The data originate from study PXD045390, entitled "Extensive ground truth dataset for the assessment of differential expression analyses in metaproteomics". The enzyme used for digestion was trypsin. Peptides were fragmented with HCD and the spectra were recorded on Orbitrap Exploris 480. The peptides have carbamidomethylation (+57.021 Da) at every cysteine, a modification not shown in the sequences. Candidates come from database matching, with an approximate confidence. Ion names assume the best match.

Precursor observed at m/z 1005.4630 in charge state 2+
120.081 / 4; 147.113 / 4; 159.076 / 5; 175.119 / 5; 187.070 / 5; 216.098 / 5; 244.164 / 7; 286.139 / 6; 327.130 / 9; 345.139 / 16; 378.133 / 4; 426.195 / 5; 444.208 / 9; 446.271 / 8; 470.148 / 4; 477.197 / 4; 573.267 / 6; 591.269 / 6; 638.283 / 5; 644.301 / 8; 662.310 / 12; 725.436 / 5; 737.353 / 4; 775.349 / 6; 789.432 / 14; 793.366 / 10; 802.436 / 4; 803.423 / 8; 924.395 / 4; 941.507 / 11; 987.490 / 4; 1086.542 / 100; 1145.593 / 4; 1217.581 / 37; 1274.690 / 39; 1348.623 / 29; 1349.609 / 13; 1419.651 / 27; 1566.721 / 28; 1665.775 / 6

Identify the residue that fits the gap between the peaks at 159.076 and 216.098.
Taking the difference yields 57.022, in agreement with glycine (G), residue mass 57.021.

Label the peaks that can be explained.
175.119: y1 +R; 446.271: y4 +ALS; 803.423: y7 +ELD; 1086.542: y10 +PAD; 1217.581: y11 +M; 1348.623: y12 +M; 1419.651: y13 +A; 1566.721: y14 +F; 1665.775: y15 +V; 159.076: b2 +SA; 216.098: b3 +G; 345.139: b4 +E; 444.208: b5 +V; 591.269: b6 +F; 662.310: b7 +A; 793.366: b8 +M; 924.395: b9 +M; 327.130: b4-18; 426.195: b5-18; 573.267: b6-18; 644.301: b7-18; 775.349: b8-18; 187.070: int. GE; 286.139: int. GEV; 120.081: imm. F

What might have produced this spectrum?
SAGEVFAMMPADELDALSR, probability 99%